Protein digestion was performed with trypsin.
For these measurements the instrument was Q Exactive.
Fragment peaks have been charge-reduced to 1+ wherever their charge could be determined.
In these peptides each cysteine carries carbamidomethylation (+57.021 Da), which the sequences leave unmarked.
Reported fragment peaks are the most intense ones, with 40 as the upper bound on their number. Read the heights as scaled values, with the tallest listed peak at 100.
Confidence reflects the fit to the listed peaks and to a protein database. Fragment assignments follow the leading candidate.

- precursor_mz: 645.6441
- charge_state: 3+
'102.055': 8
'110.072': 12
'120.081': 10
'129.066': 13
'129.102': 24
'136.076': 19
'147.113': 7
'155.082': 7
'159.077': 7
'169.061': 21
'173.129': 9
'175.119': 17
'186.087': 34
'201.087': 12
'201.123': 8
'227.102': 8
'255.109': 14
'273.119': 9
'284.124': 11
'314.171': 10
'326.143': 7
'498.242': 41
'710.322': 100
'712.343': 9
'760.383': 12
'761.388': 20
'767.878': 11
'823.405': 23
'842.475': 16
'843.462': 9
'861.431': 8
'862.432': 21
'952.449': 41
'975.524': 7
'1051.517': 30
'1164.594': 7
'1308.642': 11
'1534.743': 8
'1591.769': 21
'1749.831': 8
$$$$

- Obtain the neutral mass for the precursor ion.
  1933.910 Da, which is the difference m/z − 1.00728 multiplied by 3.

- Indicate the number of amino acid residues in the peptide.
  The peptide is 19 residues long.

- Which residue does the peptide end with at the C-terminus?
  R (arginine).

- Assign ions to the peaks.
  175.12 y1 +R | 498.24 y4 +HGE | 710.32 y6 +PD | 823.41 y7 +I | 952.45 y8 +E | 1051.52 y9 +V | 1164.59 y10 +L | 1308.64 y12 +GS | 1534.74 y14 +PE | 767.88 y14++ | 1591.77 y15 +G | 1749.83 y17 +SA | 186.09 b2 +GQ | 273.12 b3 +S | 169.06 b2-NH3 | 255.11 b3-H2O | 326.14 b4-H2O | 129.07 internal-AG | 155.08 internal-GP | 159.08 internal-SA | 173.13 internal-SL-CO | 201.12 internal-SL | 227.10 internal-PE | 284.12 internal-GPE | 102.06 imm(E) | 110.07 imm(H)

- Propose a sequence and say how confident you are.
  GQSAGPEGSLVEIPDHGER (0.99)

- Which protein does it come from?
  T. brucei spp.-specific protein (Tb10.70.6130, Q38C65), residues 9 to 27.